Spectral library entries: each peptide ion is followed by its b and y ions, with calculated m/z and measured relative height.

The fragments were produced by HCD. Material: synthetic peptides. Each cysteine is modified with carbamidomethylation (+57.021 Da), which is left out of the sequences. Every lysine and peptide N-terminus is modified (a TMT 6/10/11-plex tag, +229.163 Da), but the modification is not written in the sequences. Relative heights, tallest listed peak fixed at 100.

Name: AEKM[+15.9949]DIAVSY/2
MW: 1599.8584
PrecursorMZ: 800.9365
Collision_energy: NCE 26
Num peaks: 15
182.08 3 y1
269.11 11 y2
301.21 4 b1
368.18 2 y3
430.25 6 b2
525.29 73 b5(2+)
581.83 30 b6(2+)
617.35 89 b7(2+)
666.88 100 b8(2+)
710.40 36 b9(2+)
787.51 2 b3
1049.57 2 b5
1162.65 1 b6
1171.62 1 y8
1233.69 2 b7

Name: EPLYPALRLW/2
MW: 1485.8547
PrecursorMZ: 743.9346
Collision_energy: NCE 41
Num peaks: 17
205.10 11 y1
318.18 7 y2
359.21 100 b1
456.27 22 b2
474.28 7 y3
569.35 59 b3
585.35 9 b8(2+)
587.37 4 y4
641.89 2 b9(2+)
658.40 4 y5
732.41 79 b4
755.46 44 y6
900.50 22 b6
918.52 18 y7
1013.59 8 b7
1031.60 13 y8
1128.66 99 y9

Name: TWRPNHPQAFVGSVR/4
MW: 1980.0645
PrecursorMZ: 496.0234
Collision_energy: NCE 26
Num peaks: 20
175.12 3 y1
259.16 3 y5(2+)
332.69 1 y6(2+)
361.22 3 y3
416.23 31 b8(3+)
418.24 45 y4
439.91 35 b9(3+)
442.75 4 b5(2+)
480.77 57 y9(2+)
488.93 10 y13(3+)
511.28 100 b6(2+)
517.30 29 b2
521.95 2 b11(3+)
559.81 2 b7(2+)
623.84 11 b8(2+)
659.35 30 b9(2+)
664.38 16 y6
732.89 22 y13(2+)
735.41 26 y7
863.47 4 y8

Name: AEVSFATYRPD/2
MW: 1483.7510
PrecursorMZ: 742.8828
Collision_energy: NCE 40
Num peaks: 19
231.10 95 y2
301.21 54 b1
387.20 11 y3
430.25 100 b2
529.32 43 b3
550.26 12 y4
616.35 67 b4
627.84 14 b9(2+)
651.31 8 y5
676.36 4 b10(2+)
722.35 9 y6
763.42 44 b5
834.46 41 b6
869.42 6 y7
935.50 20 b7
956.45 15 y8
1055.52 15 y9
1098.57 6 b8
1184.56 8 y10

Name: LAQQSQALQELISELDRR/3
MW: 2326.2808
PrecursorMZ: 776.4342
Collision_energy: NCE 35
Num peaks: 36
166.11 100 y2(2+)
175.12 45 y1
280.17 16 y4(2+)
331.22 60 y2
343.25 29 b1
388.21 6 y6(2+)
414.29 25 b2
444.75 6 y7(2+)
446.25 3 y3
501.29 15 y8(2+)
542.35 34 b3
559.33 3 y4
565.81 4 y9(2+)
629.84 5 y10(2+)
670.41 33 b4
686.38 7 y11(2+)
721.90 5 y12(2+)
757.44 25 b5
775.41 13 y6
829.45 9 y14(2+)
885.50 39 b6
888.49 8 y7
893.48 6 y15(2+)
956.54 69 b7
993.02 24 y17(2+)
1001.57 6 y8
1069.62 36 b8
1077.09 20 b17(2+)
1130.62 6 y9
1197.68 10 b9
1258.68 5 y10
1326.72 14 b10
1371.76 4 y11
1439.81 7 b11
1552.89 4 b12
1997.08 9 b16

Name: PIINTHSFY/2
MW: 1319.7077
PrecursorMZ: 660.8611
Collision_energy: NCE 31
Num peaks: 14
182.08 5 y1
329.15 4 y2
416.18 2 y3
440.31 12 b2
453.27 48 b6(2+)
496.79 100 b7(2+)
553.24 7 y4
553.39 15 b3
570.32 14 b8(2+)
654.29 2 y5
667.43 44 b4
768.48 98 b5
905.54 14 b6
992.57 4 b7

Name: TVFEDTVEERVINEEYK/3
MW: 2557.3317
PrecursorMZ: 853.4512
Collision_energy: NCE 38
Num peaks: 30
331.22 68 b1
376.28 78 y1
430.29 42 b2
539.34 57 y2
577.35 24 b3
640.36 28 y8(2+)
668.38 32 y3
704.89 91 y9(2+)
706.40 24 b4
718.37 21 b10(2+)
769.41 8 y10(2+)
797.42 18 y4
818.94 9 y11(2+)
821.42 82 b5
824.44 5 b12(2+)
869.46 100 y12(2+)
881.46 9 b13(2+)
911.47 34 y5
922.47 34 b6
926.98 14 y13(2+)
945.99 10 b14(2+)
991.50 12 y14(2+)
1010.51 17 b15(2+)
1021.54 24 b7
1024.55 18 y6
1065.03 21 y15(2+)
1114.57 26 y16(2+)
1123.62 17 y7
1150.58 24 b8
1279.63 8 b9

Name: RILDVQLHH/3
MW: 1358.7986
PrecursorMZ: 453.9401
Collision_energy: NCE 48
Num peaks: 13
156.08 100 y1
193.64 6 b1(2+)
250.18 1 b2(2+)
306.72 2 b3(2+)
364.24 56 b4(2+)
386.27 11 b1
413.77 2 b5(2+)
477.80 3 b6(2+)
499.36 1 b2
612.44 6 b3
727.47 45 b4
826.53 6 b5
954.59 4 b6

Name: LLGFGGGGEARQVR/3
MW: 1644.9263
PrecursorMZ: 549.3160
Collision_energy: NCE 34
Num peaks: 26
175.12 51 y1
274.19 6 y2
279.68 2 y4(2+)
315.20 100 y5(2+)
343.25 32 b1
379.72 1 y6(2+)
402.25 12 y3
408.23 2 y7(2+)
436.74 3 y8(2+)
456.34 17 b2
465.25 4 y9(2+)
493.76 7 y10(2+)
513.36 52 b3
567.29 6 y11(2+)
595.80 34 y12(2+)
622.85 10 b11(2+)
629.38 3 y5
652.35 47 y13(2+)
660.43 16 b4
686.88 16 b12(2+)
717.45 10 b5
736.41 22 b13(2+)
774.47 6 b6
888.51 5 b8
986.51 1 y10
1017.56 10 b9